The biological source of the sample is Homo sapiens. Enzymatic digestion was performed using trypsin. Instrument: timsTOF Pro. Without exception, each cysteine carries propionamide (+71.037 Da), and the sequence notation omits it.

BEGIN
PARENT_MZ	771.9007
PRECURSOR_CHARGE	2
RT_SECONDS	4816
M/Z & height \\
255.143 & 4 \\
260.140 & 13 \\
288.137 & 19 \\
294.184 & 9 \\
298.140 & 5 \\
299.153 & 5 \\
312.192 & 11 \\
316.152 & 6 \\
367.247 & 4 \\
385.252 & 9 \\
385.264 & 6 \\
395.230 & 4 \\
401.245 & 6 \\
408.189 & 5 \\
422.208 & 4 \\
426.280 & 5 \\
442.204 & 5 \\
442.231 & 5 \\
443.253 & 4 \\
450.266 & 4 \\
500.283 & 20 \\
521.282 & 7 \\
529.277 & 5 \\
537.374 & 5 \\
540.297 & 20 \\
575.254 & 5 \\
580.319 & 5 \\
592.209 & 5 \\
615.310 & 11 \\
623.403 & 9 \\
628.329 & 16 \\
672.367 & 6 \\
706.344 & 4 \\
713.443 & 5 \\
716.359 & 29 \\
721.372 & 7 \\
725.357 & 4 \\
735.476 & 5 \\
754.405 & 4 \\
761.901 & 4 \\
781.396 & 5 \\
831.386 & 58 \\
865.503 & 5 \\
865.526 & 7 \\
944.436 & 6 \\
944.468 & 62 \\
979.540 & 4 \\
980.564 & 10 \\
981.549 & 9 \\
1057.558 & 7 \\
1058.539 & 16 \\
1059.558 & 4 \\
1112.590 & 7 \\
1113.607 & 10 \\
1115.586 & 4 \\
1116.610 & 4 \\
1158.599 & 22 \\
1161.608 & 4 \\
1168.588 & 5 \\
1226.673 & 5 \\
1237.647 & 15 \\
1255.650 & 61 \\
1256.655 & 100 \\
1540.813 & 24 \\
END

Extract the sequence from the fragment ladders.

Neutral mass 1541.787 Da (precursor m/z 771.9007, 2+).

y ladder from the C-terminus, baseline water + proton = 19.018:
y? 385.252: +366.234 = a gap that this step does not resolve
y? 500.283: +115.031 = D
y? 615.310: +115.027 = D
y? 716.359: +101.049 = T
y? 831.386: +115.027 = D
y? 944.468: +113.082 = L/I
y? 1057.558: +113.090 = L/I
y? 1158.599: +101.041 = T
y? 1255.650: +97.051 = P
MH+ minus the last y ion: 287.14 = a mass that would fit C(+71.04) + L/I, or M + R, or T + W

So far the sequence reads [gap 287.14]PTLLDTDD[gap 366.234], with masses in place of the unread parts. Each L may be isoleucine.

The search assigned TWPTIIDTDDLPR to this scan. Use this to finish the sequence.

- TW: calculated 287.127, observed 287.14
- LPR: calculated 366.238, observed 366.234
Peptide mass: 1541.773 Da (calculated).

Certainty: high
Assigned peaks:
255.143  y_2-NH3+
260.140  a_2+
288.137  b_2+
294.184  internal PTI-H2O
312.192  internal PTI
367.247  y_3-H2O+
385.252  y_3+
443.253  internal TIID
500.283  y_4+
529.277  y_9++
615.310  y_5+
628.329  y_11++
716.359  y_6+
721.372  y_12++
831.386  y_7+
944.468  y_8+
1057.558  y_9+
1158.599  y_10+
1237.647  y_11-H2O+
1255.650  y_11+